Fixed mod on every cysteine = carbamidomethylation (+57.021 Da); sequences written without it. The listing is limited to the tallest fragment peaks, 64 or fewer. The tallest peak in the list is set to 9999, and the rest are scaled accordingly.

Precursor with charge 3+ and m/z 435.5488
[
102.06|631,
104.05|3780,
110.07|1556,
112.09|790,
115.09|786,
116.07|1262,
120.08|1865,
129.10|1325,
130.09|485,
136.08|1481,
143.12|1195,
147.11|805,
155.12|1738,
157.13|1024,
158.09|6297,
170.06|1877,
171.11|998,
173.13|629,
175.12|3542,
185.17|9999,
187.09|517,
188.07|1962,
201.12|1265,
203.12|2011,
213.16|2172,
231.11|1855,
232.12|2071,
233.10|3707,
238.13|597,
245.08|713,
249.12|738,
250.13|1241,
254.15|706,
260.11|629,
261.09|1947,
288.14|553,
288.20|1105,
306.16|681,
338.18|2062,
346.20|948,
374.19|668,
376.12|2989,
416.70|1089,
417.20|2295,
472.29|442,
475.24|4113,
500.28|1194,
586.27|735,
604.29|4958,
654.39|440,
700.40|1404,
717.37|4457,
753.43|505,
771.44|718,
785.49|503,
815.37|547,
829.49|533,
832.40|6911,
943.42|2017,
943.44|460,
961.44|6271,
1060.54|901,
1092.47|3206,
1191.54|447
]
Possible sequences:
1) LVMEDIEHYR - 99%
Molecular formula: C57H89N15O18S | Error: +1.1 ppm | Matched intensity: 66% | Backbone bonds with an ion: 9 of 9 | From protein: Septin-type G domain-containing protein (SMACR_06002, A0A8S8ZEW2) | Residues: 184-193 | Residues the ladder does not order: none
Interpreted peaks: a2 at 185.17, y6 at 832.40, y1-NH3 at 158.09, y7 at 961.44, y4 at 604.29, y5 at 717.37, y3 at 475.24, imm(M) at 104.05, internal-ME-CO at 233.10, y1 at 175.12, y8 at 1092.47, internal-MED at 376.12, b2 at 213.16, y2 at 338.18, y7-H2O at 943.42, internal-ME at 261.09, imm(H) at 110.07, imm(Y) at 136.08, y6²⁺ at 416.70, imm(R-NH3) at 112.09, y4-H2O at 586.27, internal-ED at 245.08, imm(E) at 102.06, y3²⁺ at 238.13, y6-NH3 at 815.37, y9 at 1191.54

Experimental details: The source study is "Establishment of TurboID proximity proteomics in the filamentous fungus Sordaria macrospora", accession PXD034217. The sample comes from Sordaria macrospora. The sample: material: mycelium; medium: Sordaria Westergaard's medium with 50 nM biotin and 40 mg/L arginine; time: 4 days growth; treatment: biotin boost 10 µM, 30 min; extract: biotin affinity purification (Strep-Tactin). Digested with trypsin. These spectra were measured on Q Exactive HF. The peak lists were processed by MaxQuant, which moves fragments of known charge to their 1+ m/z.